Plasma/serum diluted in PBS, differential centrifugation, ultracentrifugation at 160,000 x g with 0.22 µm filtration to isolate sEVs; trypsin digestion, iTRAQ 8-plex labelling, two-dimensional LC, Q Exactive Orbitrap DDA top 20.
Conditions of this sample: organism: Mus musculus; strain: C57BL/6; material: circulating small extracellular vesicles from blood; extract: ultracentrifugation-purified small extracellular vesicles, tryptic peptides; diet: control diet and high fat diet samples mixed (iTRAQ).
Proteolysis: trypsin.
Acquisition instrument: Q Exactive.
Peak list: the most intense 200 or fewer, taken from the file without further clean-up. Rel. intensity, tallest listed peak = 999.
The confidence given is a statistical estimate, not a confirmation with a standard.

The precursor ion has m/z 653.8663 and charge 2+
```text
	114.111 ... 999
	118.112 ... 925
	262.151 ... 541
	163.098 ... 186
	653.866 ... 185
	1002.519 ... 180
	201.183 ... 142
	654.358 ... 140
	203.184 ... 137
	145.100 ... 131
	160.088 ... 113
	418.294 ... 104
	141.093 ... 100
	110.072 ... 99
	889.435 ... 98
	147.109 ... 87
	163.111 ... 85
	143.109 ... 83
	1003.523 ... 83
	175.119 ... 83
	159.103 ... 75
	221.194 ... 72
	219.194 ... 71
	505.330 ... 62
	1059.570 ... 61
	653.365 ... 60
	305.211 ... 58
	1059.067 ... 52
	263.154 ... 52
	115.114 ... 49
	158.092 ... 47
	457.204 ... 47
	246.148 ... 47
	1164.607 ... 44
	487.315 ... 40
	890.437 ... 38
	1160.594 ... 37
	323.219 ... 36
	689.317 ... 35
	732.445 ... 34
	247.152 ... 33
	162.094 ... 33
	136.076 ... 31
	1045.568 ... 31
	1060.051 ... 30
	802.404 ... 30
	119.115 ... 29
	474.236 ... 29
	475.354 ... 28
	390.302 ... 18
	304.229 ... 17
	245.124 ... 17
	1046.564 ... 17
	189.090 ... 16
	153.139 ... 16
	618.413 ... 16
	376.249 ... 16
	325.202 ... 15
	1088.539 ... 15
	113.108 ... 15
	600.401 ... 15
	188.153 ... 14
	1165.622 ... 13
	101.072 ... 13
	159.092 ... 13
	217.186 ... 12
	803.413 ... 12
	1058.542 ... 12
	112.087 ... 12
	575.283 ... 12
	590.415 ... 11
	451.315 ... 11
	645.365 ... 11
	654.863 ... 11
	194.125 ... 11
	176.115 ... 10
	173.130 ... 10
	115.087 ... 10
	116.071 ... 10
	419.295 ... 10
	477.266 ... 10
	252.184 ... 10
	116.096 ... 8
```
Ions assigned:
| m/z | ion |
|---|---|
| 114.111 | reporter ion |
| 118.112 | reporter ion |
| 262.151 | y2 |
| 653.866 | precursor^2+ |
| 418.294 | b1 |
| 889.435 | y8 |
| 175.119 | y1 |
| 505.330 | b2 |
| 305.211 | cleaved tag |
| 263.154 | y2 isotope |
| 115.114 | reporter ion |
| 158.092 | y1-17 |
| 457.204 | y4-17 |
| 487.315 | b2-18 |
| 890.437 | y8 isotope |
| 689.317 | y6 |
| 732.445 | b4 |
| 1045.568 | b7 |
| 802.404 | y7 |
| 119.115 | reporter ion |
| 474.236 | y4 |
| 390.302 | a1 |
| 245.124 | y2-17 |
| 1046.564 | b7 isotope |
| 618.413 | b3 |
| 113.108 | reporter ion |
| 600.401 | b3-18 |
| 803.413 | y7 isotope |
| 112.087 | imm(R-17) |
| 575.283 | y5 |
| 590.415 | a3 |
| 645.365 | precursor-17^2+ |
| 419.295 | b1 isotope |
Assignment: (itraq8)-LSINTPN(deam)SR
Certainty: very high, 99%
Mods: an iTRAQ 8-plex tag on the N-terminus and deamidation on N7
Monoisotopic mass: 1305.7195 Da
Intensity explained: 59%
Backbone bonds with an ion: 7 of 8
Precursor neutral mass: 1305.718 Da
Order not fixed by the main ion series: P6-N7